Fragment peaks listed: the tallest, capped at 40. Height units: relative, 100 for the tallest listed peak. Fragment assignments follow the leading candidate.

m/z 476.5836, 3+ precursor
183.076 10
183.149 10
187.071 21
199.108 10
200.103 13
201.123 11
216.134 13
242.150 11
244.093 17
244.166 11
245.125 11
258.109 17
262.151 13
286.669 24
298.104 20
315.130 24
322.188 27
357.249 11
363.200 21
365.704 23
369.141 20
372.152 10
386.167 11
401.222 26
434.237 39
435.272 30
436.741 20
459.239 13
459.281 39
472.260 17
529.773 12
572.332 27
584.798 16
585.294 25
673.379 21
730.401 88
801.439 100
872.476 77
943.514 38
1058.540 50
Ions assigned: {"y2": 322.188, "y3": 435.272, "y4": 572.332, "y4++": 286.669, "y5": 673.379, "y6": 730.401, "y6++": 365.704, "y7": 801.439, "y7++": 401.222, "y8": 872.476, "y8++": 436.741, "y9": 943.514, "y9++": 472.260, "y10": 1058.540, "y10++": 529.773, "b3": 242.150, "y11-H2O++": 584.798, "y11-NH3++": 585.294, "internal DA": 187.071, "internal AQ": 200.103, "internal QD": 244.093, "internal DAA": 258.109, "internal AQD": 315.130, "internal GAQD": 372.152, "internal AQDA": 386.167}
Likeliest peptide: LGAQDAAAGTHLFR
Match confidence: 99%
PTMs: none; Molecular formula: C62H98N20O19; Theoretical neutral mass: 1426.7317 Da; Error: -1.9 ppm; Backbone bonds with an ion: 10 of 13; From protein: DUF123 domain-containing protein (CT0201, Q8KFW9); Protein positions: 157-170; Measured neutral mass: 1426.729 Da; Order taken from the database: L1-A3, F13-R14

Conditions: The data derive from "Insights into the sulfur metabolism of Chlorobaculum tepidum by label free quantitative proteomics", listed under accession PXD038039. Sample from Chlorobaculum tepidum TLS. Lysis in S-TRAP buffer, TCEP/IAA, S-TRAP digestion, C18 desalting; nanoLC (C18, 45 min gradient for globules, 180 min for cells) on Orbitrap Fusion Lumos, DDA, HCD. Sample conditions: material: whole cell lysate; time: 40 hours post incubation. Cleavage enzyme: trypsin. Ions fragmented via HCD.